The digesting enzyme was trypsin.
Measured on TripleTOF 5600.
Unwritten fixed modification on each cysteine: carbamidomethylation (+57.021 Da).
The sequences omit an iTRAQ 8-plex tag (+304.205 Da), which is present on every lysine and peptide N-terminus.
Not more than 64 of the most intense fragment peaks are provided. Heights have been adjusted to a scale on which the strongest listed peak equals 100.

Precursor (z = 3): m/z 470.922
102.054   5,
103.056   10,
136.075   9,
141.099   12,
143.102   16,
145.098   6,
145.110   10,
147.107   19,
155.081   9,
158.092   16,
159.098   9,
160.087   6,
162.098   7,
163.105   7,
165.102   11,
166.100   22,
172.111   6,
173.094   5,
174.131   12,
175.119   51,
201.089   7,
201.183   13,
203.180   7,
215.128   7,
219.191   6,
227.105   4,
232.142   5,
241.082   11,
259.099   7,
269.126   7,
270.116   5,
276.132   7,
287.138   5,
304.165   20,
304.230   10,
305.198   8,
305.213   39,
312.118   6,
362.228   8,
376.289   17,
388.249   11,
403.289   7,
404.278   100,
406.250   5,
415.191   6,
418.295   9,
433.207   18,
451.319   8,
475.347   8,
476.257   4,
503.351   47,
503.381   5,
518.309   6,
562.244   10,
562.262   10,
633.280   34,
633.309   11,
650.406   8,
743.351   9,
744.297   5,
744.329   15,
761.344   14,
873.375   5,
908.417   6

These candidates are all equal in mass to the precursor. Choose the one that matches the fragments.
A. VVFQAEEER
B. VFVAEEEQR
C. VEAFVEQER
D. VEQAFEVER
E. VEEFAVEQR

A

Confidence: confident
Annotation:
| m/z | ion |
|---|---|
| 175.119 | y1 |
| 304.165 | y2 |
| 433.207 | y3 |
| 562.244 | y4 |
| 633.280 | y5 |
| 761.344 | y6 |
| 908.417 | y7 |
| 404.278 | b1 |
| 503.351 | b2 |
| 650.406 | b3 |
| 158.092 | y1-NH3 |
| 287.138 | y2-NH3 |
| 415.191 | y3-H2O |
| 744.329 | y6-NH3 |
| 376.289 | a1 |
| 475.347 | a2 |
| 173.094 | AE-CO internal |
| 201.089 | AE internal |
| 276.132 | FQ internal |
| 102.054 | immonium E |
| 305.213 | tag ion |